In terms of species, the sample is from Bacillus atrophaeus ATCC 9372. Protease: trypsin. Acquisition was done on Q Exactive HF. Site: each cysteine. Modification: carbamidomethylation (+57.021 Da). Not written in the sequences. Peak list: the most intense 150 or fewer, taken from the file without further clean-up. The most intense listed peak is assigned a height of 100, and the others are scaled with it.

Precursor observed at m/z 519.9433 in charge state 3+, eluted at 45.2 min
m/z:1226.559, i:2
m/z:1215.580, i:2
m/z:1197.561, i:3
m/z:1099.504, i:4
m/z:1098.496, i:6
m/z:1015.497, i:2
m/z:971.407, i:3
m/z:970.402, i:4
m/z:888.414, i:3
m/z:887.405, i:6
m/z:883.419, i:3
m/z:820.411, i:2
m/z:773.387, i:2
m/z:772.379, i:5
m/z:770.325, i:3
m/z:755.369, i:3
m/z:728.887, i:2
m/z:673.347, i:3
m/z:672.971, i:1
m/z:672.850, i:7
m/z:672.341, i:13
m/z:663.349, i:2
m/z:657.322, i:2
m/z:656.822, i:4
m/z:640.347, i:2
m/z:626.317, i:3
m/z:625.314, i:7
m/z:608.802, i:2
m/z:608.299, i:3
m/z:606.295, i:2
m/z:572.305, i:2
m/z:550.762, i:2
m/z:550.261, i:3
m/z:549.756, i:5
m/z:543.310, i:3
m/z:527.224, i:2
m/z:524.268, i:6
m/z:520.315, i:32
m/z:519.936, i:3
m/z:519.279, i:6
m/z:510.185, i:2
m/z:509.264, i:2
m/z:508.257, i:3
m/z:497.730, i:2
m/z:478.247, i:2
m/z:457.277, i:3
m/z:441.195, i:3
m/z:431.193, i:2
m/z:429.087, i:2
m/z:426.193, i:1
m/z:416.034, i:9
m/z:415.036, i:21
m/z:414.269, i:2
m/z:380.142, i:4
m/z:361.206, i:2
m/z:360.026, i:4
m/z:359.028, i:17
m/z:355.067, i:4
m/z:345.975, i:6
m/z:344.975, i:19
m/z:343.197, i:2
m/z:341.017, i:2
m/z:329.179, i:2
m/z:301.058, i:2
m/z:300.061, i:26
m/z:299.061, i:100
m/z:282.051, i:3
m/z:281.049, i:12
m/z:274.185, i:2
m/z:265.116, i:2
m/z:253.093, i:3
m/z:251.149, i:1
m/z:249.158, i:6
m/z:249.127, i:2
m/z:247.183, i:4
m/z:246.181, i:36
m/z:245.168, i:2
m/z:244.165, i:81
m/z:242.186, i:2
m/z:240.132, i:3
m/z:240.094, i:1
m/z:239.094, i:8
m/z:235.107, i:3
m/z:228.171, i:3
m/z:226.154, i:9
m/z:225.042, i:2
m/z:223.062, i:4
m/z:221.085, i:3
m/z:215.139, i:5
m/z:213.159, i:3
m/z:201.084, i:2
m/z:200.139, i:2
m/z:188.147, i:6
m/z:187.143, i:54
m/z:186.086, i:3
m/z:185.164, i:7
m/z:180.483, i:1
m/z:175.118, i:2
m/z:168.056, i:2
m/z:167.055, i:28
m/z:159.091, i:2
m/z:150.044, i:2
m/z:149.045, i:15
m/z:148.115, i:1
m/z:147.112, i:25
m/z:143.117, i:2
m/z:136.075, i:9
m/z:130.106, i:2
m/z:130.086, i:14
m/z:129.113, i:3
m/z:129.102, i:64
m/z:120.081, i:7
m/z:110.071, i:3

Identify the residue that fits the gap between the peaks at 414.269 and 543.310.
The two peaks differ by 129.041; this matches glutamate (E), residue mass 129.043.

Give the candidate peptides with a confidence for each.
TLKAEKDFTYDVK (very strong)

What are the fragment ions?
120.081 imm. F, 129.102 y(1)-H2O, 130.086 y(1)-NH3, 130.106 y(1)-H2O iso1, 136.075 imm. Y, 147.112 y(1), 148.115 y(1) iso1, 187.143 a(2), 188.147 a(2) iso1, 215.139 b(2), 228.171 y(2)-H2O, 246.181 y(2), 247.183 y(2) iso1, 329.179 internal-KAE, 343.197 y(3)-H2O, 361.206 y(3), 380.142 internal-TYD, 414.269 b(4), 457.277 internal-KAEK, 508.257 y(8)²⁺, 524.268 y(4), 543.310 b(5), 608.299 y(10)²⁺, 608.802 y(10)²⁺ iso1, 625.314 y(5), 626.317 y(5) iso1, 656.822 b(11)²⁺, 657.322 b(11)²⁺ iso1, 663.349 y(11)-H2O²⁺, 672.341 y(11)²⁺, 728.887 y(12)²⁺, 755.369 y(6)-NH3, 772.379 y(6), 773.387 y(6) iso1, 887.405 y(7), 888.414 y(7) iso1, 1015.497 y(8), 1197.561 y(10)-H2O, 1215.580 y(10)

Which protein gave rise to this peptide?
Protein translocase subunit SecA (secA, A0ABM5M1H7), residues 243 to 255.

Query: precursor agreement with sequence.
We calculate m/z 519.9435, so the error is -0.4 ppm.

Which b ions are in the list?
b2, b4, b5 and b11.